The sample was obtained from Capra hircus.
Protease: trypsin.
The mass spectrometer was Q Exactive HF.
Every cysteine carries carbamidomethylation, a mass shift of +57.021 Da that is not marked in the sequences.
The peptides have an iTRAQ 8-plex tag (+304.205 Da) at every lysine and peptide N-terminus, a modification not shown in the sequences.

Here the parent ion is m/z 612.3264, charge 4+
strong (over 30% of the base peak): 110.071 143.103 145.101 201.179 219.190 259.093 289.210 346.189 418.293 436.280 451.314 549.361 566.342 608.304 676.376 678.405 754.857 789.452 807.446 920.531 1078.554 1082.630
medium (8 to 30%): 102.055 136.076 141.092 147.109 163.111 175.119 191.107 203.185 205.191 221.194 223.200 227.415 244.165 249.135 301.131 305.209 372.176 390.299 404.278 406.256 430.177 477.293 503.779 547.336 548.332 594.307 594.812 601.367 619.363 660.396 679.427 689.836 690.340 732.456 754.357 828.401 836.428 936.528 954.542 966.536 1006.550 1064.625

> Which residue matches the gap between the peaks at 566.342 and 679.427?
The peaks are 113.085 apart, matching leucine or isoleucine (L/I) with residue mass 113.084.

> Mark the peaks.
451.314 y1; 566.342 y2; 679.427 y3; 406.256 b1; 477.293 b2; 548.332 b3; 836.428 b5; 1078.554 b7; 608.304 b8^2; 689.836 b9^2; 754.357 b10^2; 102.055 imm E; 110.071 imm H; 136.076 imm Y; 305.209 cleaved tag; 754.857 b10^2 13C

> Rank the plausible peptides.
TAAQCLEHYEFLLDK 0.99

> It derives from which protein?
Cell division cycle 5-like protein (CDC5L, A0A452FME0), residues 92 to 106; the same sequence is also encoded elsewhere (other genes: 3).

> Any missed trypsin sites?
None were missed.

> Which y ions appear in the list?
y1, y2 and y3.

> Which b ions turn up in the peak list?
b1, b2, b3, b5, b7, b8, b9 and b10.